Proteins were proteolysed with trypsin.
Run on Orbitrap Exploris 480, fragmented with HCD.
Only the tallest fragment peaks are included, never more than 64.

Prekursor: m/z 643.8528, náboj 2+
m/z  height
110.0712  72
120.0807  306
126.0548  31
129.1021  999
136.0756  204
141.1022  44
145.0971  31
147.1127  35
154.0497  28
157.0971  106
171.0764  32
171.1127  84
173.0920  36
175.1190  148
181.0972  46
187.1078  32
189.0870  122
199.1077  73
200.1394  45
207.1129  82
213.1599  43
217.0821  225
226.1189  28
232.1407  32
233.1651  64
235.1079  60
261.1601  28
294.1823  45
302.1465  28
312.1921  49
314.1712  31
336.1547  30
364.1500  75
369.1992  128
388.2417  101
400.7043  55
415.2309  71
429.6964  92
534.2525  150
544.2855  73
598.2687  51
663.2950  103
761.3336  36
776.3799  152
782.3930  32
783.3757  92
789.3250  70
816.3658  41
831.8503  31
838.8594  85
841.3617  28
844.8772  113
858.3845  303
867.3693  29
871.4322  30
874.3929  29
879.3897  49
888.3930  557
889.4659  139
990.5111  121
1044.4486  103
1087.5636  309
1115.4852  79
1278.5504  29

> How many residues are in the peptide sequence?
A total of 11 residues.

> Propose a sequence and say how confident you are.
AKPTLLEPMMR (99%)

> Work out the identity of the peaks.
y1 (175.1190), b2 (200.1394), y4 (534.2525), y9 2+ (544.2855), y5 (663.2950), y6 (776.3799), y7 (889.4659), y8 (990.5111), y9 (1087.5636)
Probably mixed in: SEFLTAYAGEPYNDHGR (3+, m/z 642.96): b2 (217.0821), y2 (232.1407), b3 (364.1500), y3 (369.1992), y5 (598.2687), y6 (761.3336), y7 (858.3845), y9 (1044.4486), y10 (1115.4852), y11 (1278.5504)